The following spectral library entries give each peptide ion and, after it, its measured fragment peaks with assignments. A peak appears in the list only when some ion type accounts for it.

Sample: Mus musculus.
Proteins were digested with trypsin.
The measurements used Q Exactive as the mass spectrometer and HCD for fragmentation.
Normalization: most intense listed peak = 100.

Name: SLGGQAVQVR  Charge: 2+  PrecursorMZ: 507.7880
101.071   14 <imm. Q>, 112.087   2 <imm. R-NH3>, 115.050   3 <int(GG)>, 143.118   8 <int(LG-CO)>, 158.092   7 <y1-NH3+>
171.112   7 <int(LG)>, 173.128   100 <a2+>, 175.119   30 <y1+>, 183.112   9 <b2-H2O+>, 186.087   2 <int(GQ)>
200.139   4 <int(VQ-CO)>, 201.123   23 <b2+>, 228.134   7 <int(VQ)>, 240.133   6 <b3-H2O+>, 243.108   5 <int(GGQ)>
258.144   7 <b3+>, 274.187   2 <y2+>, 297.154   1 <b4-H2O+>, 299.170   2 <int(QAV)>, 314.145   2 <int(GGQA)>
385.218   5 <y3-NH3+>, 402.245   9 <y3+>, 501.313   18 <y4+>, 572.351   27 <y5+>, 683.381   3 <y6-NH3+>
700.411   8 <y6+>, 757.429   10 <y7+>, 797.420   2 <y8-NH3+>, 814.451   90 <y8+>
Assignment confidence: very high